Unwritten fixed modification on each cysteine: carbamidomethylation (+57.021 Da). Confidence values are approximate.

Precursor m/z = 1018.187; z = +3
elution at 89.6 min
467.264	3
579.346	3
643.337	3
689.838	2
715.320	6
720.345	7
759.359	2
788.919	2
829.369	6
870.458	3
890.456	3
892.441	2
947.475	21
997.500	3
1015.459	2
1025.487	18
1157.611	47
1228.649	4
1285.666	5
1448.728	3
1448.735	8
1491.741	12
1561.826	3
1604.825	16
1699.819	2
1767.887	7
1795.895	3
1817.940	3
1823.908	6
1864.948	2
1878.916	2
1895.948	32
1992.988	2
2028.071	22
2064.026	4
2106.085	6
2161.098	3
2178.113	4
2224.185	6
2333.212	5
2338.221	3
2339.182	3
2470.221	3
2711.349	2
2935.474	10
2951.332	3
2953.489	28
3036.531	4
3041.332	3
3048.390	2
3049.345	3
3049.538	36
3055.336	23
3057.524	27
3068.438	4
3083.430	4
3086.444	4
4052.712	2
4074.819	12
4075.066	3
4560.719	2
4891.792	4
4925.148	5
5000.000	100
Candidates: {"AHMDFINPVPLQQIYGAPLGGLGCGTIGR": 0.75, "AHMDFLNPVPLQQIYGAPIGGLGCGTIGR": 0.15}
These differ only by I and L, which have the same mass.
Peak annotations (first sequence):
720.345  y7
890.456  y9
947.475  y10
1157.611  y12
1228.649  y13
1285.666  y14
643.337  y14++
1448.728  y15
1561.826  y16
1817.940  y18
2028.071  y20
2224.185  y22
2338.221  y23
715.320  b6
829.369  b7
1025.487  b9
1491.741  b13
1604.825  b14
1767.887  b15
1895.948  b17
1992.988  b18
2106.085  b19
2333.212  b22
1878.916  b17-NH3
467.264  int PLQQ

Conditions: The sample was prepared from Adineta vaga. The sample was digested using trypsin. Analysis was carried out on timsTOF Pro.